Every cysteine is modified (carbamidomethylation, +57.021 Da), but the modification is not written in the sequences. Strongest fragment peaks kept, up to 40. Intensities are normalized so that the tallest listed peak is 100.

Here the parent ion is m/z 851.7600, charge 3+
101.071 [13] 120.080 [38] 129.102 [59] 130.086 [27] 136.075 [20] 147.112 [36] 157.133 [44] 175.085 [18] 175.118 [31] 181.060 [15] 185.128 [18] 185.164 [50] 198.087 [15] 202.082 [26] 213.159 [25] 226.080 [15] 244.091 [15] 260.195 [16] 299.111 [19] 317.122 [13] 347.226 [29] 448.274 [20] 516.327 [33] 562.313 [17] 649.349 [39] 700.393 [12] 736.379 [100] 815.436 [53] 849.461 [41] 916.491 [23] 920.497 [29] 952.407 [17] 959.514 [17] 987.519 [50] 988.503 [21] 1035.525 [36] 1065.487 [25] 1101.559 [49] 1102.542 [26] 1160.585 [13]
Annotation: {"y1 +K": 147.112, "y2 +L": 260.195, "y3 +S": 347.226, "y4 +T": 448.274, "y5 +N": 562.313, "y6 +S": 649.349, "y7 +S": 736.379, "y8 +L": 849.461, "y9 +A": 920.497, "y10 +D": 1035.525, "b2 +VL": 213.159, "b4 +FR": 516.327, "b7 +PSD": 815.436, "b8 +T": 916.491, "b9 +A": 987.519, "b10 +N": 1101.559, "y1-H2O": 129.102, "y1-NH3": 130.086, "a2": 185.164, "int. AL-CO": 157.133, "int. AL": 185.128, "int. NS": 202.082, "int. QD": 244.091, "imm Q": 101.071, "imm F": 120.080}
Plausible peptides:
1. VLFRPSDTANSSNQDALSSNTSLK picked at isotope +1 (fairly confident, 90%)
Molecular formula: C106H174N32O41
Explained intensity: 76%
Bonds covered: 16 of 23
Residues the ladder does not order: V1-L2, F3-R4, P5-D7, S11-Q14

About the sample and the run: Sample organism: Homo sapiens. Experimental condition: strain: HUVEC (primary human umbilical vein endothelial cells); material: endothelial cells; treatment: interleukin 1-beta; extract: cytoplasmic fraction; method: Q Exactive, data-dependent acquisition, label-free. The digestion used trypsin. Fragmentation technique: HCD.